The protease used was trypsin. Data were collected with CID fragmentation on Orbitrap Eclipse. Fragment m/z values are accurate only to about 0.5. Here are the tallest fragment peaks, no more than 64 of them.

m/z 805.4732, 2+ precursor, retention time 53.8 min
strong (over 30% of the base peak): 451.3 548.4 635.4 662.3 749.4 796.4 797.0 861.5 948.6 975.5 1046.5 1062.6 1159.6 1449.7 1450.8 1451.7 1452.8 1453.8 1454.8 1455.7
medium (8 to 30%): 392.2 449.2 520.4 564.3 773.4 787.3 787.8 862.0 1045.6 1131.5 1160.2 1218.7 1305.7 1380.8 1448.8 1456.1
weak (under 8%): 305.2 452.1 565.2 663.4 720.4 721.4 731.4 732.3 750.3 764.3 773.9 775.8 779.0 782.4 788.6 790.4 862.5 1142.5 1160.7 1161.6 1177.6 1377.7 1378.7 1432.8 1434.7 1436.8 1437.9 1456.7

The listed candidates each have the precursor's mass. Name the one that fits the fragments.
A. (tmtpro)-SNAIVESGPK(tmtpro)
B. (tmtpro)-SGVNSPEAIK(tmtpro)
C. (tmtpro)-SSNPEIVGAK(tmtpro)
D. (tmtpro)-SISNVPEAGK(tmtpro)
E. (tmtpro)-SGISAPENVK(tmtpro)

Result: B, (tmtpro)-SGVNSPEAIK(tmtpro).

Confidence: 99%
Annotated peaks:
* 451.3 = y1
* 564.3 = y2
* 635.4 = y3
* 764.3 = y4
* 861.5 = y5
* 948.6 = y6
* 1062.6 = y7
* 1161.6 = y8
* 1218.7 = y9
* 392.2 = b1
* 449.2 = b2
* 548.4 = b3
* 662.3 = b4
* 749.4 = b5
* 975.5 = b7
* 1046.5 = b8
* 1159.6 = b9
* 1045.6 = y7-NH3
* 731.4 = b5-H2O
* 520.4 = a3
* 1131.5 = a9
* 796.4 = parent-H2O++
* 452.1 = y1 isotope
* 565.2 = y2 isotope
* 663.4 = b4 isotope
* 750.3 = b5 isotope